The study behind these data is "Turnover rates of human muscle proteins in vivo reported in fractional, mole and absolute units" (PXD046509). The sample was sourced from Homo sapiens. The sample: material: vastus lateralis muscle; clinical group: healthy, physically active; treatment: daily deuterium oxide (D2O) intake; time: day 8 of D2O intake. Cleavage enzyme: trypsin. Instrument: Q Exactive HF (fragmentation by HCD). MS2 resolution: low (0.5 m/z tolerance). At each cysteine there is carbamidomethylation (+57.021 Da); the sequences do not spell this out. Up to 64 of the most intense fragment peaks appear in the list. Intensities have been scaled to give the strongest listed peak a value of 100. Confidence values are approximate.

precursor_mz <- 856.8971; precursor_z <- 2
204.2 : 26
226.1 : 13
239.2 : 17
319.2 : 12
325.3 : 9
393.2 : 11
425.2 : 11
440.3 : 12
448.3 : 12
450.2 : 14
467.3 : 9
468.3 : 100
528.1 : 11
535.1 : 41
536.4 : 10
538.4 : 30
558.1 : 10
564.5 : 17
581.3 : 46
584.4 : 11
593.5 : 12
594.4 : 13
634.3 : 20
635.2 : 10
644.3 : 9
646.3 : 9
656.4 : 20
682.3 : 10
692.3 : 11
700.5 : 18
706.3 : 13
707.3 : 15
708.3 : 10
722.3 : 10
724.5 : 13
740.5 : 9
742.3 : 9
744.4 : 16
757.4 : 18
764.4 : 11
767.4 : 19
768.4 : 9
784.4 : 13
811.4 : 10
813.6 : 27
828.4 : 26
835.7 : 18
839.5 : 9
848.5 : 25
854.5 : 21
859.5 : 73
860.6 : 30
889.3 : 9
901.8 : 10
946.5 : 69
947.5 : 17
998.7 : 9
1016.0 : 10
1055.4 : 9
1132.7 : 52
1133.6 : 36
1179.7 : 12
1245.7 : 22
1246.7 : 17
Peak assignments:
m/z 204.2: y(2)+
m/z 319.2: y(3)+
m/z 440.3: a(4)+
m/z 448.3: y(4)+
m/z 450.2: b(4)-H2O+
m/z 468.3: b(4)+
m/z 581.3: b(5)+
m/z 634.3: y(6)+
m/z 635.2: y(6)+ iso1
m/z 744.4: y(7)-H2O+
m/z 767.4: b(6)+
m/z 768.4: b(6)+ iso1
m/z 854.5: b(7)+
m/z 859.5: y(8)+
m/z 860.6: y(8)+ iso1
m/z 946.5: y(9)+
m/z 947.5: y(9)+ iso1
m/z 1132.7: y(10)+
m/z 1133.6: y(10)+ iso1
m/z 1245.7: y(11)+
m/z 1246.7: y(11)+ iso1
Match: [Carbamyl]-GETHLWSPQVSEDGK
Conf.: 80%